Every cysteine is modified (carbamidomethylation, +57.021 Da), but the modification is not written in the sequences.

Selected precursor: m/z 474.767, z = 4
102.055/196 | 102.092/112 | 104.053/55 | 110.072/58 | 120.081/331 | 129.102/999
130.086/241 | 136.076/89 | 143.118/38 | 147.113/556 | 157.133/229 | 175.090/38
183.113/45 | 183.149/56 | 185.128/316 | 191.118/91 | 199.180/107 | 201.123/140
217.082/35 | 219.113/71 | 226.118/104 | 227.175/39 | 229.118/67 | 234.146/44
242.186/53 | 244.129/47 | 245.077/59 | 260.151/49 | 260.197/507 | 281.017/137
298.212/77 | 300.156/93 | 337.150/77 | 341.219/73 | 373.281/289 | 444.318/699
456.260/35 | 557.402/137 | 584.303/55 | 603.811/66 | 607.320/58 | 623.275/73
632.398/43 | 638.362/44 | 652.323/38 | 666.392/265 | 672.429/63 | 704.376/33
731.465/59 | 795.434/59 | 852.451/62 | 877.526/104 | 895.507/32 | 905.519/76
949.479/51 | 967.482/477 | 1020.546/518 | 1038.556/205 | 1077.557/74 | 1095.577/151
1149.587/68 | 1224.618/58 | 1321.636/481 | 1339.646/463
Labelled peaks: y1 (147.11); y2 (260.20); y3 (373.28); y4 (444.32); y5 (557.40); y6 (672.43); b2 (245.08); b9 (1038.56); b10²⁺ (584.30); b11 (1224.62); b12 (1339.65); y1-H2O (129.10); y1-NH3 (130.09); y2-H2O (242.19); b8-H2O (905.52); b9-H2O (1020.55); b10-H2O (1149.59); b11-H2O²⁺ (603.81); b12-H2O (1321.64); a1 (102.06); a2 (217.08); internal AL-CO (157.13); internal AL (185.13); internal LL-CO (199.18); internal LD-CO (201.12); internal LL (227.18); internal LD (229.12); internal DK (244.13); internal IAL (298.21); internal ALD (300.16); internal PIRALD (666.39)
Proposed sequence: EDKPIRALDEGDIALLK
Assignment confidence: confident
Mods: none
Calculated monoisotopic mass: 1895.0364 Da
Share of listed intensity explained: 72%
Bonds covered: 9 of 16
From protein: 26S proteasome regulatory subunit 7 (psmc2, Q7T3B1)
Location: 18-34
Taxon: Danio rerio
Measured neutral mass: 1895.039 Da
Stretches of unproven order: E1-D2, K3-D9

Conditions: Source species: Danio rerio. Proteins were proteolysed with trypsin. Instrument of acquisition: Q Exactive. Fragments with a clear isotope pattern were recalculated as singly charged ions.